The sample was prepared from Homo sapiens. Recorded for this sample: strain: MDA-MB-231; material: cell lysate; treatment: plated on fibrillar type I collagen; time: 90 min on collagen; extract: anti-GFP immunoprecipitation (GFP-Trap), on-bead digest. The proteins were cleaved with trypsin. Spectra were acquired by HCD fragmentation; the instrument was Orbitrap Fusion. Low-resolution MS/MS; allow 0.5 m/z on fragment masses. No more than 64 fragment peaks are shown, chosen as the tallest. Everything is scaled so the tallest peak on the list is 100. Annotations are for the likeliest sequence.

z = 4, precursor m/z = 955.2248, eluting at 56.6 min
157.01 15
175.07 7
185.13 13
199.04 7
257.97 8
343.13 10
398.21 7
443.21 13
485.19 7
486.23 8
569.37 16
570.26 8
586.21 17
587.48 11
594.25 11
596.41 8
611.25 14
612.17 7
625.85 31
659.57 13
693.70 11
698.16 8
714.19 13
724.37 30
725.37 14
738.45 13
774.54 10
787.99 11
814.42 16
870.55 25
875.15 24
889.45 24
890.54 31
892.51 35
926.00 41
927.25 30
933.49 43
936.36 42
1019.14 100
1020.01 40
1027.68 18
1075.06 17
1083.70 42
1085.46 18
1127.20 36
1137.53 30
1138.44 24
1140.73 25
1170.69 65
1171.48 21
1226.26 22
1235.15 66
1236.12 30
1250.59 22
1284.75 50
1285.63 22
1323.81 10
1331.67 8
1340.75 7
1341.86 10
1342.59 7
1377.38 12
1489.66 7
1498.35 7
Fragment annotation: 659.57 y6 | 774.54 y7 +D | 1323.81 y12 | 890.54 y16^2+ | 926.00 y17^2+ +A | 1019.14 y19^2+ +GE | 1083.70 y20^2+ +E | 1127.20 y21^2+ +S | 1170.69 y22^2+ +S | 1235.15 y23^2+ +E | 1284.75 y24^2+ +V | 1498.35 y28^2+ | 185.13 b2 +LA | 443.21 b5 +SGN | 611.25 b7 +PA | 724.37 b8 +I | 1137.53 b12 | 569.37 b12^2+ | 1250.59 b13 +I | 625.85 b13^2+ | 594.25 b7-NH3 | 933.49 b10-H2O | 1331.67 b14-H2O | 157.01 a2 | 612.17 b7 isotope | 725.37 b8 isotope | 1138.44 b12 isotope
Proposed peptide: LASGNPAIVQDAIVESSEGEAAQQEPEHGEDTIAKVK
Posterior probability: 0.99
Mods: none; Formula: C161H261N45O62; Theoretical neutral mass: 3816.8654 Da; Intensity explained: 56%; Cleavages seen: 17 of 36; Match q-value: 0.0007; Protein: WD repeat and FYVE domain-containing protein 3 (WDFY3, Q8IZQ1); Protein positions: 2444-2480; Neutral mass: 3816.870 Da; Order not shown by the fragments: L1-A2, S3-N5, P6-A7, Q10-A12, G19-E20, A22-E25, P26-E30, T32-K37